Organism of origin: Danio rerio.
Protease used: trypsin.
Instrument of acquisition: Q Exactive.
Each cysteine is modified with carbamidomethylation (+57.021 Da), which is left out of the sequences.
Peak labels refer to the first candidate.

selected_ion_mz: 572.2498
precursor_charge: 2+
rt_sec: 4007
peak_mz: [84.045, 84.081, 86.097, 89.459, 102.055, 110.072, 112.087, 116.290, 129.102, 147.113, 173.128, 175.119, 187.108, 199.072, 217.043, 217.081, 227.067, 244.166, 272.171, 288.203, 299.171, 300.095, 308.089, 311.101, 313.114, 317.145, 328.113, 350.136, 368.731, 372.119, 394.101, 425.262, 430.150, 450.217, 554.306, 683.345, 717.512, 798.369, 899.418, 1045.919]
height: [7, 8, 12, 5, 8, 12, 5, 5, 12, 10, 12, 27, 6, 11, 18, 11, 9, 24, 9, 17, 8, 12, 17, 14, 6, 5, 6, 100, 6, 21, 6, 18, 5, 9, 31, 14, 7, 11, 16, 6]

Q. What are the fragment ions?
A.
y4	554.306
y1	175.119
y3	425.262
y2	288.203
y7	899.418
y5	683.345
H immonium	110.072
L/I immonium	86.097
y6	798.369
a2	217.081
y7++	450.217
b2-H2O	227.067
a1	102.055
E-H2O immonium	84.045
b3-H2O	328.113
R-NH3 immonium	112.087

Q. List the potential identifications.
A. EDTDEEHLR
Estimated confidence: secure, 99%

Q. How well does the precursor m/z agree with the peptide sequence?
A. The mass error is +0.9 ppm, as the calculated m/z is 572.2493.

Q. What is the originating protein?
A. Heterogeneous nuclear ribonucleoprotein A1a isoform X1 (hnrnpa1a, A0A8M9QHJ0), residues 138 to 146.

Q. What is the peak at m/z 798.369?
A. The ion y6 accounts for m/z 798.369: the last 6 residues (DEEHLR), charge 1+.